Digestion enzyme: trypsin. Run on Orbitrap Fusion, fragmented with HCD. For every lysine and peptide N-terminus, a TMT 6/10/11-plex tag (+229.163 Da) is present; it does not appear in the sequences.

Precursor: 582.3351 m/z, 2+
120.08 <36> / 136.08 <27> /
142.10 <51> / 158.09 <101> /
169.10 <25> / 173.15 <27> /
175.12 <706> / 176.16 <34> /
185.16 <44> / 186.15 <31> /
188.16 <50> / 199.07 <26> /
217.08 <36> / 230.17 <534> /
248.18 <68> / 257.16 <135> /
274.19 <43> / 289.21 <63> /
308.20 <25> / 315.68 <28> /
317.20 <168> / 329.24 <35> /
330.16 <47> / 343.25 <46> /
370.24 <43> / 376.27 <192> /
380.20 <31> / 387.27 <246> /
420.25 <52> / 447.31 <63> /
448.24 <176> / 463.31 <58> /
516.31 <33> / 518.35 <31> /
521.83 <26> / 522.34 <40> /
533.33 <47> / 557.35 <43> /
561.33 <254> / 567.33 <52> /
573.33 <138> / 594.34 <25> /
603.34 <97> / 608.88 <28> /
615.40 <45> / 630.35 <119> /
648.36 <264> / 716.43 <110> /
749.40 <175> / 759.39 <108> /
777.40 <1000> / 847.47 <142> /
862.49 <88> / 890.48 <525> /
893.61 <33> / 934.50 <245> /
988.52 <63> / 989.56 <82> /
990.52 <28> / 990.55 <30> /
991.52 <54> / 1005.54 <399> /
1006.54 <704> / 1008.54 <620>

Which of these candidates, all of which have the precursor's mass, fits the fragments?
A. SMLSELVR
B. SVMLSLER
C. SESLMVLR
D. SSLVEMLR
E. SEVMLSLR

SMLSELVR, candidate A.

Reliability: high, 99%
What each peak is:
158.09,y1-NH3
175.12,y1
199.07,internal SE-H2O
217.08,internal SE
230.17,whole tag
257.16,y2-NH3
274.19,y2
289.21,a1
317.20,b1
330.16,internal LSE
370.24,y3-NH3
387.27,y3
420.25,a2
448.24,b2
516.31,y4
533.33,a3
561.33,b3
573.33,parent-H2O^2+
603.34,y5
630.35,b4-H2O
648.36,b4
716.43,y6
749.40,a5
759.39,b5-H2O
777.40,b5
847.47,y7
862.49,a6
890.48,b6
989.56,b7